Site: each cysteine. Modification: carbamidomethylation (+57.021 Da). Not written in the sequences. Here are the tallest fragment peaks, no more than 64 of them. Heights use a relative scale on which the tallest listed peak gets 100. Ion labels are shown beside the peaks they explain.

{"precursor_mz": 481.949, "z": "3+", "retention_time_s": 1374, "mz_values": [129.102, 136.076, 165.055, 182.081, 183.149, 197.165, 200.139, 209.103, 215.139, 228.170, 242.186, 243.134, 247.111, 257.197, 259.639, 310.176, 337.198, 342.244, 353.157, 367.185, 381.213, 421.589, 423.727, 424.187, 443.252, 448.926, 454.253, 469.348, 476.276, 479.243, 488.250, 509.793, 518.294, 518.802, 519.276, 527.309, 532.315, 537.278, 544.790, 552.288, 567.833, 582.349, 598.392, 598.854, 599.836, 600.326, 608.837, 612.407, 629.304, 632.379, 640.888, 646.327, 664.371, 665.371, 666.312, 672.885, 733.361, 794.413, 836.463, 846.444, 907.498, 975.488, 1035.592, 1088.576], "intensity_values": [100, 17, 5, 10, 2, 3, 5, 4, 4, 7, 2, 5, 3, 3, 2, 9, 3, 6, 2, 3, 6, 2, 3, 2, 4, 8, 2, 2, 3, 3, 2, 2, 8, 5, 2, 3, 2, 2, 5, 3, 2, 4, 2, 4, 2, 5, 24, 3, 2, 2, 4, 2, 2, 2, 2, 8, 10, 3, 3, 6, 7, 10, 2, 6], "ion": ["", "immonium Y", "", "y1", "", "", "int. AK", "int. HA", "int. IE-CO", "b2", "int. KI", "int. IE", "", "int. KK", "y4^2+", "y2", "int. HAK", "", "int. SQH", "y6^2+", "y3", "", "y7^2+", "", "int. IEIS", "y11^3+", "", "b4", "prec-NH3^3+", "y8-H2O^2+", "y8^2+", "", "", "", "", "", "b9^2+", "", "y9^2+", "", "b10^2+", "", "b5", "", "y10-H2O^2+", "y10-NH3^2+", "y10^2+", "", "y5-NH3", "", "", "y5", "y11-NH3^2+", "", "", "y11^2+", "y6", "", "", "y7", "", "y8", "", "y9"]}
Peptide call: VKKIEISQHAKY
ID confidence: 0.99
PTMs: none | Molecular formula: C66H110N18O18 | Calculated mass: 1442.8245 Da | Explained intensity: 51% | Cleavages seen: 11 of 11 | Protein match: Large ribosomal subunit protein eL43 (RPL37A, P61513) | Organism: Homo sapiens | Specificity: one end was not made by the enzyme | Stretches of unproven order: none

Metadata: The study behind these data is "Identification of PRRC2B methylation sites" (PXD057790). Derived from Homo sapiens. Anti-HA immunoprecipitation from HEK 293T cells; S-trap digestion with chymotrypsin, reduction and alkylation, Oasis HLB cleanup; nanoAcquity nanoLC on Q Exactive Plus, DDA Top10; Proteome Discoverer search for arginine methylation. Recorded for this sample: strain: HEK 293T; extract: chymotrypsin digest. Protein cleavage by chymotrypsin. MS2 fragmentation method: HCD.